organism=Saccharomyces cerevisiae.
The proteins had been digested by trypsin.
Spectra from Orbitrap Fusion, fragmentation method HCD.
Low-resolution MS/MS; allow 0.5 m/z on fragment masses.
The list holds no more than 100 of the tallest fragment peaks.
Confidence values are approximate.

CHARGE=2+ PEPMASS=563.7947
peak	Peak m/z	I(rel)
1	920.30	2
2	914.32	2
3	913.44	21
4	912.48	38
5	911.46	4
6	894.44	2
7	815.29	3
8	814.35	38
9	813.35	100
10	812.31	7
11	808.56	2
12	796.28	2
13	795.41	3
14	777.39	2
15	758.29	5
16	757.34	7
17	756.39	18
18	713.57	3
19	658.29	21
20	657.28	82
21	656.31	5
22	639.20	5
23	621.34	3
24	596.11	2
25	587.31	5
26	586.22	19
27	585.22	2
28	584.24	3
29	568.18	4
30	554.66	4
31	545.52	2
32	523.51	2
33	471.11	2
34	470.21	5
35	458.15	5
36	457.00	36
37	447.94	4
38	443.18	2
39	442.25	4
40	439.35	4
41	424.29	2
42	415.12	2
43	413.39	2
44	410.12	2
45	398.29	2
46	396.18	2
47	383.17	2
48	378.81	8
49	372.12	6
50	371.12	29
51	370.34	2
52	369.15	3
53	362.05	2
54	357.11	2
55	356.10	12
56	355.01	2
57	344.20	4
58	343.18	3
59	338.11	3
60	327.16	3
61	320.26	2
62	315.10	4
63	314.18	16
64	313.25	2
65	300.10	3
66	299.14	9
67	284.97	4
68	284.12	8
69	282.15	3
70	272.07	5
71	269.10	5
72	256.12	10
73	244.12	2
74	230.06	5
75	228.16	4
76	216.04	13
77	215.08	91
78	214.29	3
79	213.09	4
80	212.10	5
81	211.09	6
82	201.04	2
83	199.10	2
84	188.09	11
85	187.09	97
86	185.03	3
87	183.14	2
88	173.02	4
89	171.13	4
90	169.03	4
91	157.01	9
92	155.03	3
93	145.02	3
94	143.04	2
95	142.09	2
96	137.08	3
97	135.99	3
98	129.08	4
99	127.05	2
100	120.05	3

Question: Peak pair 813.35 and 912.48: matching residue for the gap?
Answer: The difference is 99.13, which corresponds to valine (V), residue mass 99.07.

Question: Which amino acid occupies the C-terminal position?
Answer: K, that is, lysine.

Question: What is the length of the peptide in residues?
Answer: Residue count: 12.

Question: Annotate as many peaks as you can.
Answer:
- 155.03: y1 +K(+8)
- 212.10: y2 +G
- 299.14: y3 +S
- 356.10: y4 +G
- 586.22: y6 +ET
- 657.28: y7 +A
- 756.39: y8 +V
- 378.81: y8(2+)
- 813.35: y9 +G
- 912.48: y10 +V
- 457.00: y10(2+)
- 215.08: b2 +DV
- 314.18: b3 +V
- 371.12: b4 +G
- 470.21: b5 +V
- 137.08: y1-H2O
- 282.15: y3-NH3
- 338.11: y4-H2O
- 795.41: y9-H2O
- 894.44: y10-H2O
- 187.09: a2
- 343.18: a4
- 442.25: a5
- 357.11: y4 iso1
- 372.12: b4 iso1
- 471.11: b5 iso1
- 587.31: y6 iso1
- 658.29: y7 iso1
- 757.34: y8 iso1
- 814.35: y9 iso1
- 913.44: y10 iso1

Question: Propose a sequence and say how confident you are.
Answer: DVVGVAETGSGK(+8)
Estimated confidence: 99%
Lower-ranked matches: none close

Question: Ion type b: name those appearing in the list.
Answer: b2, b3, b4 and b5.

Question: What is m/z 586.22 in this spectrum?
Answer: mz=586.22; ion=y6; description=the last 6 residues (ETGSGK), charge 1+